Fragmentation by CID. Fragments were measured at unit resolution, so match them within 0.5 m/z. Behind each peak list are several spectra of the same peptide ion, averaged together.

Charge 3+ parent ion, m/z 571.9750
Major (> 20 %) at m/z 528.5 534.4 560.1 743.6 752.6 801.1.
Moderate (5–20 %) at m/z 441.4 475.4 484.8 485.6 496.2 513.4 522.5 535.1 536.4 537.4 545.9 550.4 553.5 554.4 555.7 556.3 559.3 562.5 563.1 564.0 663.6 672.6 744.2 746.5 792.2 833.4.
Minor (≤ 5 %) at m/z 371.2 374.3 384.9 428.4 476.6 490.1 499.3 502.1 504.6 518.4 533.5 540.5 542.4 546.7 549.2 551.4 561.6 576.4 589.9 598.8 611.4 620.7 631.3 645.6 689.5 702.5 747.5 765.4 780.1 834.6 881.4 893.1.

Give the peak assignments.
534.4 y14(3+); 528.5 y14-H2O(3+); 752.6 y13(2+); 801.1 y14(2+); 743.6 y13-H2O(2+); 833.4 y8; 672.6 y12(2+); 513.4 b9(2+); 744.2 b6 or y13-NH3(2+); 475.4 y4; 746.5 y7; 441.4 b7(2+); 834.6 y8 iso1; 631.3 b5; 518.4 b4; 689.5 y6; 374.3 y3; 576.4 y5; 371.2 b3; 881.4 b7; 747.5 y7 iso1

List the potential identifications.
IPC[+57.0215]FILHSGLTTAQR
Reliability: very strong, 99%
Close rivals: nothing close